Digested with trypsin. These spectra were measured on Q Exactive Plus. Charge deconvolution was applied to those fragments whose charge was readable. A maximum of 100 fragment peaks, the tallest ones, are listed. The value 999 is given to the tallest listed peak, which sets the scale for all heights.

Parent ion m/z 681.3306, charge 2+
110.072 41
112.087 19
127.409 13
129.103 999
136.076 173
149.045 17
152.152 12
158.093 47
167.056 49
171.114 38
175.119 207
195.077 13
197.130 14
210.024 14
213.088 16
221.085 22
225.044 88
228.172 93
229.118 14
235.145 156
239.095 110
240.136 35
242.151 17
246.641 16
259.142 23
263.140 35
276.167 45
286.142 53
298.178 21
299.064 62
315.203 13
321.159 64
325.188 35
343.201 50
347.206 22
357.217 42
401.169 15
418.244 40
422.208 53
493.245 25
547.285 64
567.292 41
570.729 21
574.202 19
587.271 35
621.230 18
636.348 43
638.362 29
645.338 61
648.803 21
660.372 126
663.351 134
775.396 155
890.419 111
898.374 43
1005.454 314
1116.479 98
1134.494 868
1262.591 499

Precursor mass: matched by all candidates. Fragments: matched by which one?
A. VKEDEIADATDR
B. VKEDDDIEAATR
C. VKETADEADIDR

Answer: B (VKEDDDIEAATR). Matched ions (b and y): 7 for A, 14 for B and 6 for C.

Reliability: confident
Peak identities: [(112.09, "imm R-NH3"), (158.09, "y1-NH3"), (175.12, "y1"), (228.17, "b2"), (229.12, "int. DI"), (259.14, "y2-NH3"), (276.17, "y2"), (347.21, "y3"), (357.22, "b3"), (418.24, "y4"), (547.29, "y5"), (587.27, "b5"), (660.37, "y6"), (775.40, "y7"), (890.42, "y8"), (1005.45, "y9"), (1116.48, "y10-H2O"), (1134.49, "y10"), (1262.59, "y11")]